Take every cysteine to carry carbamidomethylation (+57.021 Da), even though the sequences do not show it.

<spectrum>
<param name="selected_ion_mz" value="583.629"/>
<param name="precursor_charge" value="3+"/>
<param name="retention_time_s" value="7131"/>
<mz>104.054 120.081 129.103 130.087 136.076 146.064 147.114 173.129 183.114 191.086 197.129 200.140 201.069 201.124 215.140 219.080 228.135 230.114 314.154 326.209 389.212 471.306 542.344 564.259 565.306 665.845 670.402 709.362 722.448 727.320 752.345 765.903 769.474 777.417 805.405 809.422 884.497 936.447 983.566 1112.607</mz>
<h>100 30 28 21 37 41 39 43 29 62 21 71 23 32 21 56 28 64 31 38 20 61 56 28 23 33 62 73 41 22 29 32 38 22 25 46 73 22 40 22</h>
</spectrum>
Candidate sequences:
1. MSLSSMEVDVQAPRAK (high)
Modifications: none; Backbone bonds with an ion: 12 of 15
Labelled peaks: 104.05 M immonium, 129.10 y1-18, 130.09 y1-17, 147.11 y1, 191.09 a2, 200.14 y2-18, 201.07 b2-18, 201.12 y2-17, 219.08 b2, 228.14 int VQ, 314.15 b3-18, 471.31 y4, 542.34 y5, 665.85 y12(2+), 670.40 y6, 709.36 y13(2+), 765.90 y14(2+), 769.47 y7, 809.42 y15(2+), 884.50 y8, 983.57 y9, 1112.61 y10

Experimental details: The origin of the sample is Homo sapiens. Recorded for this sample: material: colorectal tissue, microdissected cells (FFPE); clinical group: cancer. Proteolytic enzyme: trypsin. The fragmentation method was HCD.